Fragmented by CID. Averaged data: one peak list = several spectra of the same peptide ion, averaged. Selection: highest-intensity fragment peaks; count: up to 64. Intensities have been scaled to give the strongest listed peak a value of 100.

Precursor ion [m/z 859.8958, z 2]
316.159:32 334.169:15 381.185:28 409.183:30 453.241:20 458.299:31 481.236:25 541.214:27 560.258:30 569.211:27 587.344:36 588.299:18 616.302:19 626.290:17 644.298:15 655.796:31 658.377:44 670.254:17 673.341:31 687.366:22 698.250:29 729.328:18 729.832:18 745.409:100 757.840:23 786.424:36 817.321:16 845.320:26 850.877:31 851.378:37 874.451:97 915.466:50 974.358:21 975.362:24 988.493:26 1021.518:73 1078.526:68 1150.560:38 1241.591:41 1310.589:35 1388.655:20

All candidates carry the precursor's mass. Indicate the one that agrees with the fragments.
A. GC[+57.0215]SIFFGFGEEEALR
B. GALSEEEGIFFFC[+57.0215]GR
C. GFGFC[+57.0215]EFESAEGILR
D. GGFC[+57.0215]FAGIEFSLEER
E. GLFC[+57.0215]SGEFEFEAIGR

It's C: GFGFC[+57.0215]EFESAEGILR. Compare the matched b and y ions: 0 for A, 0 for B, 16 for C, 3 for D and 1 for E.

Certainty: 99%
Fragment annotation: 458.299 y4; 587.344 y5 +E; 658.377 y6 +A; 745.409 y7 +S; 874.451 y8 +E; 1021.518 y9 +F; 1150.560 y10 +E; 1310.589 y11 +C[+57.0215]; 655.796 y11 2+; 729.328 y12 2+ +F; 757.840 y13 2+ +G; 409.183 b4; 569.211 b5 +C[+57.0215]; 698.250 b6 +E; 845.320 b7 +F; 974.358 b8 +E; 381.185 a4; 541.214 a5; 670.254 a6; 817.321 a7; 850.877 prec-H2O 2+; 851.378 prec-NH3 2+; 729.832 y12 2+ iso1; 975.362 b8 iso1